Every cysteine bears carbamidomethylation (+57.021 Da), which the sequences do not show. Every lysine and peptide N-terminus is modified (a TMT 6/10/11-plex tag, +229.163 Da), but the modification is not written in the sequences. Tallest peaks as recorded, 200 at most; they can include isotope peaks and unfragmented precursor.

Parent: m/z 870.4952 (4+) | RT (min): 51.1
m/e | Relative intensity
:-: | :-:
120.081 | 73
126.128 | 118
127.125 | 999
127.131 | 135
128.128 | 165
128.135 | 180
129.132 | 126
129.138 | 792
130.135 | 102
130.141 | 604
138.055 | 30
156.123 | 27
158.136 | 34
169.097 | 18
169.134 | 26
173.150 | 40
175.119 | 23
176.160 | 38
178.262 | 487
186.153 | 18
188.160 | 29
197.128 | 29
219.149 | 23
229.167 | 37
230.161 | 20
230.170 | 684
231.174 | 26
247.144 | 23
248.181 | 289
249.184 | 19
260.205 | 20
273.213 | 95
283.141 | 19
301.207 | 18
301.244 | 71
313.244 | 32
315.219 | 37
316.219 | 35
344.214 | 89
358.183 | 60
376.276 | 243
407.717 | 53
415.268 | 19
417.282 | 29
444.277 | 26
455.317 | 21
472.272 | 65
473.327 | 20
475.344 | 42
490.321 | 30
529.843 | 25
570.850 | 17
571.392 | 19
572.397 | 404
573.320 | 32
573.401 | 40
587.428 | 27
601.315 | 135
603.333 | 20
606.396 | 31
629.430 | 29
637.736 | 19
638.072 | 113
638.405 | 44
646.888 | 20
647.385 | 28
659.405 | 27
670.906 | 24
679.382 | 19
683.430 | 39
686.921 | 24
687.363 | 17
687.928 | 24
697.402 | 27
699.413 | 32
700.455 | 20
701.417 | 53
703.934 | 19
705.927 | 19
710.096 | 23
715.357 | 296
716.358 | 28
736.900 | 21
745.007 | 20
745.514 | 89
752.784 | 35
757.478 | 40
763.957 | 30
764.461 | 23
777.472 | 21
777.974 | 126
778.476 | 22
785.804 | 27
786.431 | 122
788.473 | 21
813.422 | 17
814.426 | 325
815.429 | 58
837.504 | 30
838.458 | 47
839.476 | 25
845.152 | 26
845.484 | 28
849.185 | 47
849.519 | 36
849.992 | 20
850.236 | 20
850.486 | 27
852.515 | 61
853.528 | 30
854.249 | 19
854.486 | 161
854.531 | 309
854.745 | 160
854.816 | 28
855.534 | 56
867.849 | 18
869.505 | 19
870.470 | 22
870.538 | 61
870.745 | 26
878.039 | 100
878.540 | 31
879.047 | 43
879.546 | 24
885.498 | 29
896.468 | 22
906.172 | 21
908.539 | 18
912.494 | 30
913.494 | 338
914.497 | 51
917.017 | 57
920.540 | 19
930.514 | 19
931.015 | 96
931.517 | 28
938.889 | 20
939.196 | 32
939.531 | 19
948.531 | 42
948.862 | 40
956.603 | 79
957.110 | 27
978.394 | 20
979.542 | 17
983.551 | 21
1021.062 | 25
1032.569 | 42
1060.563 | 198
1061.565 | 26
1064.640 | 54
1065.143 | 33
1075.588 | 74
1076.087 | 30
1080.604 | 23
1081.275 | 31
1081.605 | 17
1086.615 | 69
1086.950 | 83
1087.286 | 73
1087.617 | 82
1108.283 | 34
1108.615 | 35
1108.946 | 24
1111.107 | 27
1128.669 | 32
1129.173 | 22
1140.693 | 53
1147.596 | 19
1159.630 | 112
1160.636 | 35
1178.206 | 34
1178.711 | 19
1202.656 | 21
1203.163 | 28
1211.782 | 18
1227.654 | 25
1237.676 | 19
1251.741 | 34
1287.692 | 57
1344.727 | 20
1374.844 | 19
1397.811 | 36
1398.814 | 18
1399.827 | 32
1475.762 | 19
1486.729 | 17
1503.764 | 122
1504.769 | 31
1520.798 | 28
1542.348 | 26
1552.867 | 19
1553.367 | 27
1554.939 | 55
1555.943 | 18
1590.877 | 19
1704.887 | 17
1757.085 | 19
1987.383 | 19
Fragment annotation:
imm. F	120.08
reporter	126.13
reporter	127.13
reporter	127.13
reporter	128.13
reporter	128.14
reporter	129.13
reporter	129.14
reporter	130.14
reporter	130.14
internal PV-28	169.13
internal PV	197.13
internal VF-28	219.15
whole tag	230.17
whole tag M+1	231.17
internal VF	247.14
internal PGQ	283.14
b1	344.21
y1	376.28
a2	444.28
internal KP	455.32
b2	472.27
y2	475.34
y3	572.40
a3	573.32
y3 M+1	573.40
b3	601.32
y7^2	606.40
y11^3	659.41
y4-17	683.43
a4	687.36
y8^2	687.93
y4	700.46
b4	715.36
b4 M+1	716.36
y5	757.48
a5	786.43
b5	814.43
b5 M+1	815.43
y6-17	837.50
y6	854.53
y6 M+1	855.53
a6	885.50
b6-17	896.47
b6	913.49
b6 M+1	914.50
b12^2	931.02
b12^2 M+1	931.52
b13^2	979.54
a7	1032.57
b7	1060.56
b7 M+1	1061.57
b8	1159.63
b8 M+1	1160.64
y7	1211.78
b9	1287.69
y8	1374.84
a11	1475.76
b11-17	1486.73
b11	1503.76
b11 M+1	1504.77
y10-64	1554.94
y10-64 M+1	1555.94
Interpretation: NQENVVFVQTDKPM(+15.99)YKPGQPVK (prob. 0.99)
Elemental formula: C146[13C]16H260N34[15N]4O43S
Monoisotopic mass: 3477.9465 Da
Mass error: +1.5 ppm
Share of listed intensity explained: 59%
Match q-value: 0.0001
Observed mass: 3477.952 Da
Order taken from the database: T10-D11

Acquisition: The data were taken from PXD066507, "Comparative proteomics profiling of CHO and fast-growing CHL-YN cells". organism=Cricetulus griseus. Experimental condition: tmt channels: CHO-K1-IgG cells, CHL-YN-IgG cells, lung tissue (triplicates); fraction: 24. The digestion used trypsin. The measurements used Orbitrap Fusion Lumos as the mass spectrometer and HCD for fragmentation.